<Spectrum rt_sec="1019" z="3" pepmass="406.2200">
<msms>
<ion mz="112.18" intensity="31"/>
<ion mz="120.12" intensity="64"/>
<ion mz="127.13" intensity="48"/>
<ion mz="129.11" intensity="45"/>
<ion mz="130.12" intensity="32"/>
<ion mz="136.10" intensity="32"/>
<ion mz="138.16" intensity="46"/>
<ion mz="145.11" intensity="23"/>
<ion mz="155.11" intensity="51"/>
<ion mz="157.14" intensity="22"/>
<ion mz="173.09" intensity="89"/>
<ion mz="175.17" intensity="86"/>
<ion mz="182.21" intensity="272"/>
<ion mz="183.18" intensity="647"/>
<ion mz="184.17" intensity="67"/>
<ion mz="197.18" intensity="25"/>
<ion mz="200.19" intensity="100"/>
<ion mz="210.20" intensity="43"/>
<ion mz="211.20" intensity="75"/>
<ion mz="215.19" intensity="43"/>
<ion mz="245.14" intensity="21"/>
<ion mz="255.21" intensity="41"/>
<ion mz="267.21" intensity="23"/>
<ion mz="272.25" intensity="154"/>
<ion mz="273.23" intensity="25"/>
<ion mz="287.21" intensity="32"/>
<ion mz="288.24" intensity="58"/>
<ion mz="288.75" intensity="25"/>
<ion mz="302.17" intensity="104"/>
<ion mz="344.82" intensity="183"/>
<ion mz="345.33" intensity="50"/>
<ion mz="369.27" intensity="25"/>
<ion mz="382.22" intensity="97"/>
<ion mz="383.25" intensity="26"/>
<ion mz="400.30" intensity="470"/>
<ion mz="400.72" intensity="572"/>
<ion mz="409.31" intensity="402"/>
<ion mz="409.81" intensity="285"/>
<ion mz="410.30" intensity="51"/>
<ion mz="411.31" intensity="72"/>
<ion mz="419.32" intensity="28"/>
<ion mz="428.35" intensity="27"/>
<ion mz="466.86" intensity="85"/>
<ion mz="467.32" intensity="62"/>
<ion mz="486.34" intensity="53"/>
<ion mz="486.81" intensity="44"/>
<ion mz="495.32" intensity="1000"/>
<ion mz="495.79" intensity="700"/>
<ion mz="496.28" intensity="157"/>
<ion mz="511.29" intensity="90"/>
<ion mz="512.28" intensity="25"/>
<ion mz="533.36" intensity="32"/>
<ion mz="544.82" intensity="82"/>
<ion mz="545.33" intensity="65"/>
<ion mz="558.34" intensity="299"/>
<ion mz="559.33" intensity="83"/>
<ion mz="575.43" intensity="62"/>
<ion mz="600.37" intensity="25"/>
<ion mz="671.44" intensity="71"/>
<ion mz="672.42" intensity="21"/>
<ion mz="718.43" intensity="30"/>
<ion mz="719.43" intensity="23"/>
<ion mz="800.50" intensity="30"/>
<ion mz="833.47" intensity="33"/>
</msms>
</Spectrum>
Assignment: QVGDEIFRPR [99%]
PTMs: none
Theoretical neutral mass: 1215.6360 Da
Protein match: Transcription termination factor FttA (fttA, A9A2U6)
Residues: 173-182
Taxon: Nitrosopumilus maritimus
Measured neutral mass: 1215.638 Da
Identified fragments: 175.17 [y1], 272.25 [y2], 428.35 [y3], 575.43 [y4], 344.82 [y5^2+], 409.31 [y6^2+], 466.86 [y7^2+], 495.32 [y8^2+], 544.82 [y9^2+], 558.34 [y4-NH3], 210.20 [b2-H2O], 211.20 [b2-NH3], 382.22 [b4-H2O], 511.29 [b5-H2O], 200.19 [a2], 120.12 [Imm-F], 559.33 [y4-NH3 M+1]

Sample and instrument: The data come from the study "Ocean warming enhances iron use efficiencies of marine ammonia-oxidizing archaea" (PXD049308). This sample is of Nitrosopumilus maritimus SCM1 origin. The sample: strain: SCM1; material: whole cells; medium: trace metal clean medium with 1 mM ammonia. Proteolysis: trypsin. Spectra were acquired on Orbitrap Fusion. Expect fragment mass errors of up to 0.5 m/z.